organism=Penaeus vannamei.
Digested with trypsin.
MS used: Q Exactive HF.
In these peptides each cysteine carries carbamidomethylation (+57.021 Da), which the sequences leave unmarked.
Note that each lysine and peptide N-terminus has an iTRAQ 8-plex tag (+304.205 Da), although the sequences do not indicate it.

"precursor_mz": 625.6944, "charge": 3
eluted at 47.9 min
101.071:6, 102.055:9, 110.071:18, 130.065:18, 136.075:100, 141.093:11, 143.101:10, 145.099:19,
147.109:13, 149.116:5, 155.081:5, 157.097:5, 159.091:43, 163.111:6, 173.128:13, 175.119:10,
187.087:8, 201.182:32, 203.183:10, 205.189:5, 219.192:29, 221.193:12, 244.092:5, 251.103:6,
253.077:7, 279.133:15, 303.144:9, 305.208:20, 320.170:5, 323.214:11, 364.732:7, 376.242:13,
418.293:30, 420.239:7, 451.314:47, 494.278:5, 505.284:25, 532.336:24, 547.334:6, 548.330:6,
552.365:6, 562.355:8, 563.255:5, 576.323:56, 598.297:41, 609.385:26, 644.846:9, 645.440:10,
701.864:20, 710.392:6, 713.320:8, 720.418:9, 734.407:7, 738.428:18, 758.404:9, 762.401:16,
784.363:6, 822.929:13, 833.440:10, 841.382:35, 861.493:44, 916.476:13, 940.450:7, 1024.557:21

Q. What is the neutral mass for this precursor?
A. Subtract 1.00728 from the m/z and multiply the result by 3: 1874.061 Da.

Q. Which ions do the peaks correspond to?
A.
y1 +K	451.31
y2 +T	552.37
y3 +G	609.39
y4 +E	738.43
b1 +I	418.29
b2 +N	532.34
b5 +ITN(deam)	861.49
b6 +Y	1024.56
y4-18	720.42
immonium E	102.06
immonium Y	136.08

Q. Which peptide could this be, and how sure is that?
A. INITN(deam)YIEGTK
Est. probability: 0.98
Alternatives: nothing close

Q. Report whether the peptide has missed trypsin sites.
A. Missed cleavages: none.

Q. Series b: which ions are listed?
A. b1, b2, b5 and b6.

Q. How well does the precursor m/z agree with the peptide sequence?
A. Since the calculated m/z is 625.6943, the error works out to +0.2 ppm.

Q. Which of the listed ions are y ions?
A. y1, y2, y3 and y4.